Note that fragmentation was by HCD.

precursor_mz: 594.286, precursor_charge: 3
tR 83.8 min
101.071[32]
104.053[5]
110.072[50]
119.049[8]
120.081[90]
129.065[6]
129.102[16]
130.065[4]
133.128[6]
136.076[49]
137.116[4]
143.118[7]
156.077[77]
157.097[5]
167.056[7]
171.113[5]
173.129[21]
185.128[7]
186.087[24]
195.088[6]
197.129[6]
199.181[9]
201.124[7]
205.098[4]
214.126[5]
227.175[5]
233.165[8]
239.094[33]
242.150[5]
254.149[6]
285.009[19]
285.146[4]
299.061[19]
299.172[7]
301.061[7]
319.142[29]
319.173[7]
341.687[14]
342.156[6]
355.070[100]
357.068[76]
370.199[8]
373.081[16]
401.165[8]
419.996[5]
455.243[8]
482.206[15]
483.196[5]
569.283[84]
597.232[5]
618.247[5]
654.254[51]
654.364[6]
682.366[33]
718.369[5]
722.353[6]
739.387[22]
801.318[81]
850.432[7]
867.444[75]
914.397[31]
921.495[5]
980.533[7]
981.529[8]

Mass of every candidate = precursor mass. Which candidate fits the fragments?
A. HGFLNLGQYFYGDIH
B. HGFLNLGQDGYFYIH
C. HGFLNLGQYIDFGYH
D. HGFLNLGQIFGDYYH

D fits best. The b and y ions that match come to 12 for A, 12 for B, 13 for C and 19 for D.

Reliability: 0.99
Fragment assignments: imm(F) (120.081), b5 (569.283), y6 (801.318), y1 (156.077), b8 (867.444), y5 (654.254), imm(H) (110.072), imm(Y) (136.076), b6 (682.366), imm(Q) (101.071), y7 (914.397), y2 (319.142), int(GQ) (186.087), b7 (739.387), y3 (482.206), b6 2+ (341.687), b4 (455.243), b9 iso1 (981.529), b7 2+ (370.199), y6 2+ (401.165), b9 (980.533), int(LGQ) (299.172), int(LG-CO) (143.118), b8-NH3 (850.432), b2 (195.088), b7-NH3 (722.353), b3 (342.156), int(LG) (171.113), y4 (597.232), int(QI) (242.150), b5 2+ (285.146), int(GF) (205.098)